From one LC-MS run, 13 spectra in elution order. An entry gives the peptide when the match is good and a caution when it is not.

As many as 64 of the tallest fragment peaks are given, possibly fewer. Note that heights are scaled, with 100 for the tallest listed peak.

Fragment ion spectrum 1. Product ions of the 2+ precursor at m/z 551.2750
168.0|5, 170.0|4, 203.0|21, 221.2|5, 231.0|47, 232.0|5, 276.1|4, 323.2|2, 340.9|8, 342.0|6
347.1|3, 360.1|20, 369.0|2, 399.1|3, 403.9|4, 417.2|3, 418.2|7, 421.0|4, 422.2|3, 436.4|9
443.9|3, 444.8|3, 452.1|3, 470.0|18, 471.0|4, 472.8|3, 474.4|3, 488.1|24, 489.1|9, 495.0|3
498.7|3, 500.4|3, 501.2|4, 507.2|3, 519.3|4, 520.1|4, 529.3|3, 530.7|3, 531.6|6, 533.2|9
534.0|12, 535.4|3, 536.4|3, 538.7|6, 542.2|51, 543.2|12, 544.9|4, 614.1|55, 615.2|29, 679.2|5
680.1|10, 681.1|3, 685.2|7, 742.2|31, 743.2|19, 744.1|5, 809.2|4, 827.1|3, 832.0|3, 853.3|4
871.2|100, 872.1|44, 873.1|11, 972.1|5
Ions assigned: 203.0 = a2; 231.0 = b2; 276.1 = y2; 347.1 = y3; 360.1 = b3; 399.1 = b4-H2O; 417.2 = b4; 418.2 = y4; 436.4 = y9++; 470.0 = b5-H2O; 471.0 = b5-H2O isotope; 488.1 = b5; 489.1 = b5 isotope; 542.2 = prec-H2O++; 614.1 = y6; 615.2 = y6 isotope; 685.2 = y7; 742.2 = y8; 743.2 = y8 isotope; 853.3 = y9-H2O; 871.2 = y9; 872.1 = y9 isotope
Interpretation: TEEGAPVAAEK (99%)
Precursor mass error: +0.4 ppm
Explained intensity: 73%

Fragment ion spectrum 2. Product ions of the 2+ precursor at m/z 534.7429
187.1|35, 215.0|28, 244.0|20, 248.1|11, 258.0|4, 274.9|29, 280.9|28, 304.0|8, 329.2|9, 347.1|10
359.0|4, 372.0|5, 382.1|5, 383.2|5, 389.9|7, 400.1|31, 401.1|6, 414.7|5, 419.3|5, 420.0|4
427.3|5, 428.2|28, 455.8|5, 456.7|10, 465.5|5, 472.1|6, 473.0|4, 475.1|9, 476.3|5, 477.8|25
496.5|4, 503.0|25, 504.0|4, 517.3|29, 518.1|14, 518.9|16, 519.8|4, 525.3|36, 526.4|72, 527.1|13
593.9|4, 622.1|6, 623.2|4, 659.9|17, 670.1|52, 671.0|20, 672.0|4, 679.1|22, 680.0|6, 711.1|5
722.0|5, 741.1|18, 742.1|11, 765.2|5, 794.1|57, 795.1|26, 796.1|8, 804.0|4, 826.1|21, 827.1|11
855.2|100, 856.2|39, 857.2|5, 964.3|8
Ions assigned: 248.1 = y2; 258.0 = b2-NH3; 274.9 = b2; 347.1 = y3; 372.0 = b3-H2O; 389.9 = b3; 475.1 = y4; 477.8 = y8++; 525.3 = prec-H2O++; 526.4 = prec-NH3++; 593.9 = b5; 622.1 = y5; 679.1 = y6; 680.0 = y6 isotope; 722.0 = b6; 794.1 = y7; 795.1 = y7 isotope; 804.0 = b7-NH3
Interpretation: NC[Carbamidomethyl]DGFQVTK (99%)
Precursor mass error: +0.6 ppm
Explained intensity: 33%

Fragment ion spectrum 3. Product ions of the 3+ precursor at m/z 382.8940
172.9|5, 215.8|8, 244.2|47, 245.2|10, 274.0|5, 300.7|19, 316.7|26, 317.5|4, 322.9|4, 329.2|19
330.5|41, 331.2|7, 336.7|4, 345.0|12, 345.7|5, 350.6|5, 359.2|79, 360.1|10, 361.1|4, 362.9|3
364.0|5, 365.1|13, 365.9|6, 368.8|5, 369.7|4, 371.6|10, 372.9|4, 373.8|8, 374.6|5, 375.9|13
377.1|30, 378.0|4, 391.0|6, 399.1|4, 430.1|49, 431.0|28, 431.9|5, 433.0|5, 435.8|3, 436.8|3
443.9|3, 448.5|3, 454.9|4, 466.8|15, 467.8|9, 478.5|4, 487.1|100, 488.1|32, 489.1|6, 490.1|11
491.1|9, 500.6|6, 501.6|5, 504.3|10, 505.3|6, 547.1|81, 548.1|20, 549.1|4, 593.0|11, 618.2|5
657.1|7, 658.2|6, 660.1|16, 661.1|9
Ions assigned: 244.2 = y4++; 300.7 = y5++; 329.2 = y6++; 330.5 = b6++; 359.2 = b7++; 377.1 = prec-H2O+++; 391.0 = b3; 430.1 = y3; 487.1 = y4; 488.1 = y4 isotope; 490.1 = b4; 547.1 = b5; 548.1 = b5 isotope; 657.1 = y6; 660.1 = b6; 661.1 = b6 isotope
Interpretation: KYVVGIGPWK (98%)
Precursor mass error: +0.4 ppm
Explained intensity: 62%

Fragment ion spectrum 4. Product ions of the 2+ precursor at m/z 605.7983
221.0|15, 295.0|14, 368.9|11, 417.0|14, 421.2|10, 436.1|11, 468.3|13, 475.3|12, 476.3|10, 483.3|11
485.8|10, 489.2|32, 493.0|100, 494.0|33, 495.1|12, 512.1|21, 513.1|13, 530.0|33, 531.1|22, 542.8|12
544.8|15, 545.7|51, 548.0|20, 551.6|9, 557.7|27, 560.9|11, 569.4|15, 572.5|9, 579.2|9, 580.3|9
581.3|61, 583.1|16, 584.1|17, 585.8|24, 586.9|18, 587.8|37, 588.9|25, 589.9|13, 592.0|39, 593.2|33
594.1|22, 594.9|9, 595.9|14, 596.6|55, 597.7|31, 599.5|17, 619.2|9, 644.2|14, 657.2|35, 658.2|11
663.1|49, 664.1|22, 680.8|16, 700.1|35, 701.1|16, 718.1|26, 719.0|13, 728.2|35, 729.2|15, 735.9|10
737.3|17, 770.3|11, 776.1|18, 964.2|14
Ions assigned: 417.0 = b4-H2O; 436.1 = y3; 493.0 = y4; 494.0 = y4 isotope; 530.0 = b5-H2O; 548.0 = b5; 592.0 = y5; 596.6 = prec-H2O++; 619.2 = b6; 663.1 = y6; 664.1 = y6 isotope; 718.1 = b7; 719.0 = b7 isotope; 776.1 = y7
Interpretation: EGFTLAVGC[Carbamidomethyl]TR (99%)
Precursor mass error: +0.7 ppm
Explained intensity: 32%

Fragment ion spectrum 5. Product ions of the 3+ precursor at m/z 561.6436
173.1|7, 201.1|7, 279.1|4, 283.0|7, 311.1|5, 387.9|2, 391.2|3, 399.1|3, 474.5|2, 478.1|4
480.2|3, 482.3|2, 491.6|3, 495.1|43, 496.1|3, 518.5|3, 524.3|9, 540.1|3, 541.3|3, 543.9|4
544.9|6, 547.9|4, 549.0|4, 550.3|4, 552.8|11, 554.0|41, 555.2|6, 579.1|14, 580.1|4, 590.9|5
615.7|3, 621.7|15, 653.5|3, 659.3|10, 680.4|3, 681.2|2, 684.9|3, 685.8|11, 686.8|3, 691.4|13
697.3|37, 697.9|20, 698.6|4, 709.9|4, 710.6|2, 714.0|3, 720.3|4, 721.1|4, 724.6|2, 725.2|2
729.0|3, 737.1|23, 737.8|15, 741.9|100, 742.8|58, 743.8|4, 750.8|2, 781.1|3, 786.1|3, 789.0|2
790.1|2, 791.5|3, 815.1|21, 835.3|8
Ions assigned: 173.1 = a2; 201.1 = b2; 391.2 = y7++; 480.2 = y4; 495.1 = y13+++ or b9++; 547.9 = y10++; 552.8 = b10++; 579.1 = y5; 580.1 = y5 isotope; 659.3 = b6-NH3; 685.8 = y12++; 741.9 = y13++
Interpretation: TVIM[Oxidation]QSIISDVVHPK (99%)
Precursor mass error: +1.0 ppm
Explained intensity: 35%

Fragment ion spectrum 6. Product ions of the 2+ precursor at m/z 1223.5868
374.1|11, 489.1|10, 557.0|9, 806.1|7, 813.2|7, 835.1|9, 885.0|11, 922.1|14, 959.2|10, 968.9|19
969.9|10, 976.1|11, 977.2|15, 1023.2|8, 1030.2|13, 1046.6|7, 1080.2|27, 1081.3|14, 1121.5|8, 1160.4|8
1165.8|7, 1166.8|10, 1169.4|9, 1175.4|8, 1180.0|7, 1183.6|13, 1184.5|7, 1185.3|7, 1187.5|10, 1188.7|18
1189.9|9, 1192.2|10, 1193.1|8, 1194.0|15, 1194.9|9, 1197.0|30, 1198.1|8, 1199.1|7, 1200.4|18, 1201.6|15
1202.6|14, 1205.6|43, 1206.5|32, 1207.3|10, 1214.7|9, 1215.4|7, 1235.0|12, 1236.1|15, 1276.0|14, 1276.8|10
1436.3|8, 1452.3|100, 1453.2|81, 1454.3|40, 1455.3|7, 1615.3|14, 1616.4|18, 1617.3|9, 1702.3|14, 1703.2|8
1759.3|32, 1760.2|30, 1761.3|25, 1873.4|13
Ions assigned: 374.1 = y3; 489.1 = y4; 557.0 = b6-NH3; 813.2 = b9-H2O; 835.1 = y8; 922.1 = y9; 976.1 = b10-H2O; 977.2 = b10-NH3; 1023.2 = y10; 1080.2 = y11; 1081.3 = y11 isotope; 1452.3 = y14; 1453.2 = y14 isotope; 1615.3 = y15; 1702.3 = y16; 1703.2 = y16 isotope
Interpretation: GAFINALGSYPQFGTSGSSDDAKR (90%)
Precursor mass error: +1.2 ppm
Explained intensity: 35%

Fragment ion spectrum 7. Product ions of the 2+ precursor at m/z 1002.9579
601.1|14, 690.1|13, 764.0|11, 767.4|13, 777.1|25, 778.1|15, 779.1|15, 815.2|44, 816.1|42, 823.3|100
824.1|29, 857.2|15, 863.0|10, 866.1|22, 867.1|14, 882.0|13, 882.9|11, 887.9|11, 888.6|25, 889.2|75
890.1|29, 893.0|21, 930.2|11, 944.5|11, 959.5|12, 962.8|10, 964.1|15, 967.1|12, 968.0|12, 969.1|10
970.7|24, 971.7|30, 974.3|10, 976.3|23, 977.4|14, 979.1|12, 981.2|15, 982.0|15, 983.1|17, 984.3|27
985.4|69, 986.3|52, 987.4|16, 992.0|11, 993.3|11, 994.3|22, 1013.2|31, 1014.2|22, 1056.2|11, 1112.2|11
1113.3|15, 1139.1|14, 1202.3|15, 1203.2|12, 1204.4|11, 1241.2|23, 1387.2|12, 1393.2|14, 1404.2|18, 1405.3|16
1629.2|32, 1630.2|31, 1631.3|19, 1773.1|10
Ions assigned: 601.1 = b6; 764.0 = b7; 815.2 = y15++; 866.1 = y8; 867.1 = y8 isotope; 889.2 = y16++; 893.0 = b8; 974.3 = b9-H2O; 992.0 = b9; 1013.2 = y9; 1014.2 = y9 isotope; 1112.2 = y10; 1139.1 = b10; 1241.2 = y11; 1404.2 = y12; 1405.3 = y12 isotope
Interpretation: VEM[Oxidation]PGAYEVFSSEMTVGR (90%)
Precursor mass error: +2.2 ppm
Explained intensity: 26%

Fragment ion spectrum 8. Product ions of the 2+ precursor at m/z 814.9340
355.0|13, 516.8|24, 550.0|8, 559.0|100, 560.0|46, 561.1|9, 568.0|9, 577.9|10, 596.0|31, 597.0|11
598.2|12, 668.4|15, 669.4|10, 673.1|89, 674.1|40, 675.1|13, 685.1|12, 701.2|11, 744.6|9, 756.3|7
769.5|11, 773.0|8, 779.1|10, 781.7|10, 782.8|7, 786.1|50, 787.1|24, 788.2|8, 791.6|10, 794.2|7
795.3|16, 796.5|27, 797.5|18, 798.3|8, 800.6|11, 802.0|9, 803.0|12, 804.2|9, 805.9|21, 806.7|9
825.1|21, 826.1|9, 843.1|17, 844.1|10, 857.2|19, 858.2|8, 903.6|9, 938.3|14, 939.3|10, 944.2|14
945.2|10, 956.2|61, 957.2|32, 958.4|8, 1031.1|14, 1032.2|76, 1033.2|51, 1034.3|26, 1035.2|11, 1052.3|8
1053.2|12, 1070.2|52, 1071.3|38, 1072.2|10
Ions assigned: 559.0 = y5; 560.0 = y5 isotope; 598.2 = b7; 673.1 = y6; 674.1 = y6 isotope; 685.1 = b8; 786.1 = y7; 787.1 = y7 isotope; 805.9 = prec-H2O++; 825.1 = b10-H2O; 826.1 = b10-H2O isotope; 843.1 = b10; 844.1 = b10 isotope; 857.2 = y8; 858.2 = y8 isotope; 938.3 = b11-H2O; 939.3 = b11-H2O isotope; 944.2 = y9; 945.2 = y9 isotope; 956.2 = b11; 957.2 = b11 isotope; 1031.1 = y10; 1052.3 = b12-H2O; 1070.2 = b12; 1071.3 = b12 isotope
Interpretation: ASALAALSSALNPSAER (90%)
Precursor mass error: +0.3 ppm
Explained intensity: 56%

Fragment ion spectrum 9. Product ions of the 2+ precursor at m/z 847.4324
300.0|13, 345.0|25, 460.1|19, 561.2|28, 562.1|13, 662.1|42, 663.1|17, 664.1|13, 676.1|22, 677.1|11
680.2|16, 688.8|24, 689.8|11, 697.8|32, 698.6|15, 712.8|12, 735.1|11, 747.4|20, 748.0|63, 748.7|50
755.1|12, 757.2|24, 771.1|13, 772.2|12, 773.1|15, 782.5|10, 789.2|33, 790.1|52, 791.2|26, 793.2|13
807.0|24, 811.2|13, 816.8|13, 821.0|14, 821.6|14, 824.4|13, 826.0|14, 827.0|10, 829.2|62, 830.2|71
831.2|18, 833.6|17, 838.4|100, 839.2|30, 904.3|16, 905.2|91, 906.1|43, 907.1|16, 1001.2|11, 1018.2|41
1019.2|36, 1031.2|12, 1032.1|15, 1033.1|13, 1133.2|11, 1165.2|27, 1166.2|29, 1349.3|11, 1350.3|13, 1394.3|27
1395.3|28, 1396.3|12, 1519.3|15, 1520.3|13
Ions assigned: 300.0 = b2; 345.0 = y3; 460.1 = y4; 561.2 = y5; 562.1 = y5 isotope; 662.1 = y6; 663.1 = y6 isotope; 676.1 = b5; 677.1 = b5 isotope; 697.8 = y12++; 771.1 = b6-H2O; 773.1 = y7-NH3; 789.2 = b6; 790.1 = y7; 791.2 = y7 isotope; 838.4 = prec-H2O++; 904.3 = b7; 905.2 = y8; 906.1 = y8 isotope; 1001.2 = y9-NH3; 1018.2 = y9; 1032.1 = b8; 1133.2 = b9; 1165.2 = y10; 1349.3 = b11
Interpretation: IWTQFLDQTTDGLR (99%)
Precursor mass error: +1.8 ppm
Explained intensity: 47%

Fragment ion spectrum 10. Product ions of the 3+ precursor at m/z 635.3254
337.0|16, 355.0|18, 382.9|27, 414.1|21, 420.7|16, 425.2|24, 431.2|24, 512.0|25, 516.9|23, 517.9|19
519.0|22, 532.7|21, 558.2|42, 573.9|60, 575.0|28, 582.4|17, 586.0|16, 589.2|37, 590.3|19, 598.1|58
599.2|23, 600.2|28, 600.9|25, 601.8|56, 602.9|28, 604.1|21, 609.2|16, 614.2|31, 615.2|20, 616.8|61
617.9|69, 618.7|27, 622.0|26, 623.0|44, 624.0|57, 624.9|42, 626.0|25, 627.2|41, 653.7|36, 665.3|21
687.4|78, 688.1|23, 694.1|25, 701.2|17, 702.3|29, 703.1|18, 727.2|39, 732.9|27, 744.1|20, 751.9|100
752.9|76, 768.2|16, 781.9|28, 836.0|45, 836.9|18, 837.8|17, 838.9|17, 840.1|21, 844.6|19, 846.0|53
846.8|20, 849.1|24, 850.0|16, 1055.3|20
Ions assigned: 425.2 = y8++; 516.9 = y5; 532.7 = y10++; 573.9 = y6; 575.0 = y6 isotope; 589.2 = y11++; 598.1 = b6; 599.2 = b6 isotope; 601.8 = b11++; 653.7 = y12++; 694.1 = b13++; 702.3 = y7; 727.2 = b7; 836.0 = b16++; 840.1 = b8; 849.1 = y8; 850.0 = y8 isotope; 1055.3 = b10
Interpretation: WGGALIELSQFQGPADSK (90%)
Precursor mass error: +3.6 ppm
Explained intensity: 29%

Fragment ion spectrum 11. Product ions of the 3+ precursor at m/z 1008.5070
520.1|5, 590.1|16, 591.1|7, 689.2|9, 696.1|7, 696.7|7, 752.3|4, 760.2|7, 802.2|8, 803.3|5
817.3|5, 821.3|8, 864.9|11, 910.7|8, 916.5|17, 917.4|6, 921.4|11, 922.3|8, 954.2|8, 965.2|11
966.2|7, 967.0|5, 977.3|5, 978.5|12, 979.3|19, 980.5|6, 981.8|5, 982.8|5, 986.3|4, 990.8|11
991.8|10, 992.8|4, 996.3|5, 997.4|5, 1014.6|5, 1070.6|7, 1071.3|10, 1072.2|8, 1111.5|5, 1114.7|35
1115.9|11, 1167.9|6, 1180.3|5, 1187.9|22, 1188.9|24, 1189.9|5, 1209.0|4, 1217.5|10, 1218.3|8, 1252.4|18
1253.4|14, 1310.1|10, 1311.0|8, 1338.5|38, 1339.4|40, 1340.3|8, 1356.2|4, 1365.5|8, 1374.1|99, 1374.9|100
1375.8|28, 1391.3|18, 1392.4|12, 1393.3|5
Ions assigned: 520.1 = b5; 590.1 = y6; 591.1 = y6 isotope; 689.2 = y7; 760.2 = b14++; 802.2 = y8; 803.3 = y8 isotope; 821.3 = y15++; 864.9 = y16++; 916.5 = y26+++; 921.4 = y17++; 965.2 = y9; 966.2 = y9 isotope; 996.3 = b9; 1014.6 = y19++; 1071.3 = y20++; 1111.5 = b20++; 1114.7 = y21++; 1167.9 = b21++; 1180.3 = y11; 1187.9 = y22++; 1217.5 = b22++; 1252.4 = y23++; 1310.1 = y24++; 1338.5 = y25++; 1374.1 = y26++; 1391.3 = y13; 1392.4 = y13 isotope
Interpretation: YLAGDEFSLADLSHLPNSQYLVGGTEVK (99%)
Precursor mass error: +2.2 ppm
Explained intensity: 50%

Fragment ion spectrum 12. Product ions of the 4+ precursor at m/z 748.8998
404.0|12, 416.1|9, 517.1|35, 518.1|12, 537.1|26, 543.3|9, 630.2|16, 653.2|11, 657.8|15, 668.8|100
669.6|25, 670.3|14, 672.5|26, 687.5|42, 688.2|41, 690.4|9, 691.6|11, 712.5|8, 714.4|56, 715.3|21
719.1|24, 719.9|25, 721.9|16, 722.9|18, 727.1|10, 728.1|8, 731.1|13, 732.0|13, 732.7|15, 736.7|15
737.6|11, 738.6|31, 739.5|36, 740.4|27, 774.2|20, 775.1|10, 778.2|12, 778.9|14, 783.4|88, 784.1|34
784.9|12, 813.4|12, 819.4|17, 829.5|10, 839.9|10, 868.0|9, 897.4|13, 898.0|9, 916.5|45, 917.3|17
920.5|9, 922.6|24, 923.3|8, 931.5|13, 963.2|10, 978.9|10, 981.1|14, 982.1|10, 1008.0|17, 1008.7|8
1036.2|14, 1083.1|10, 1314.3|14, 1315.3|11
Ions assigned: 653.2 = y19+++; 668.8 = y13++; 714.4 = y21+++ or b13++; 719.9 = y14++; 739.5 = b7; 783.4 = y16++; 839.9 = y17++; 923.3 = b9 or y8-H2O; 978.9 = y19++
Interpretation: LNPLVSDLALYDIAGTPGVAADVSHINTR (90%)
Precursor mass error: +1.2 ppm
Explained intensity: 27%

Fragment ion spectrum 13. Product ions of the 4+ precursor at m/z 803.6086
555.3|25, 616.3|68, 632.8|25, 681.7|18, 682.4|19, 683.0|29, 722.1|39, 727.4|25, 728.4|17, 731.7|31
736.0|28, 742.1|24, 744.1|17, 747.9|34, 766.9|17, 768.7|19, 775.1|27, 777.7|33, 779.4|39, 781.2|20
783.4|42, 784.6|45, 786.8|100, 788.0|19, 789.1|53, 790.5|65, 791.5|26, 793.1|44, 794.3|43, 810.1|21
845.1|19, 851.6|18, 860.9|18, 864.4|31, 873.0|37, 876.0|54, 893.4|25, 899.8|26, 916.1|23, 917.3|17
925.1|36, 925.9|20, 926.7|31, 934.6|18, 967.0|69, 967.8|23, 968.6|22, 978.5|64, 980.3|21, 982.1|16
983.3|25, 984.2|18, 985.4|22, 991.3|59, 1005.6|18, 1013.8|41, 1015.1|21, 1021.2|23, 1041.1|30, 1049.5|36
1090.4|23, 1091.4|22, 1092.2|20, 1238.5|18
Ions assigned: 731.7 = b13++; 876.0 = y14++; 991.3 = y16++; 1090.4 = y8-NH3; 1238.5 = b22++
Interpretation: DPTQQTAIDNFMVQELDGTQNEWGWC[Carbamidomethyl]K (60%); else anything else (40%)

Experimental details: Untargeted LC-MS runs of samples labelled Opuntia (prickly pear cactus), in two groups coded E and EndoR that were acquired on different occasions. Proteins were proteolysed with trypsin. Fragmentation used: CID. Fragment masses are of low resolution, good to about 0.5 m/z.